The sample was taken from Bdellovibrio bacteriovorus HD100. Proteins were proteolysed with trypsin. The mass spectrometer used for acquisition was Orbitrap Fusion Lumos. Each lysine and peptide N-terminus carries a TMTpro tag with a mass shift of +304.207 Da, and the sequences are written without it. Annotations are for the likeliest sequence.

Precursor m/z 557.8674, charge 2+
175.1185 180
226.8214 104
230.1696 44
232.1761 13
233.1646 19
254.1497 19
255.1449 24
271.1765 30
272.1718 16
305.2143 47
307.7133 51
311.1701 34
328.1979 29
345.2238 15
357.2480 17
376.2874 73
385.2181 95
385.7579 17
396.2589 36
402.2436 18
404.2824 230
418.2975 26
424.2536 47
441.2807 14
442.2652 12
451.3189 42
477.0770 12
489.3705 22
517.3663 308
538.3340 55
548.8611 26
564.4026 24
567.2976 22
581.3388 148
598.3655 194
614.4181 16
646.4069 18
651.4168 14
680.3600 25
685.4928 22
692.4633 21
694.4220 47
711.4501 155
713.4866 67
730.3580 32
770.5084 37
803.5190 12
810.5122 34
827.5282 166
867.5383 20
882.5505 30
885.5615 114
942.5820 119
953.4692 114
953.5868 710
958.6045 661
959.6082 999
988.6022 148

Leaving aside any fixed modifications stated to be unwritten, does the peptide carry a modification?
No, none to report.

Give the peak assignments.
175.12 (y1+), 345.22 (y3+), 402.24 (y4+), 598.37 (y6+), 711.45 (y7+), 404.28 (b1+), 517.37 (b2+), 614.42 (b3+), 713.49 (b4+), 770.51 (b5+), 827.53 (b6+), 271.18 (y2-NH3+), 328.20 (y3-NH3+), 385.22 (y4-NH3+), 581.34 (y6-NH3+), 694.42 (y7-NH3+), 376.29 (a1+), 489.37 (a2+), 685.49 (a4+), 548.86 (precursor-H2O++), 254.15 (int PVG), 311.17 (int PVGG), 424.25 (int PVGGI), 305.21 (cleaved tag)

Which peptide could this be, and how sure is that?
VLPVGGIR
Probability: 99%

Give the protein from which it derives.
Lon protease 2 (lon2, Q6MGP8), residues 718 to 725.

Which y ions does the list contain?
y1, y3, y4, y6 and y7.

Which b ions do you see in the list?
b1, b2, b3, b4, b5 and b6.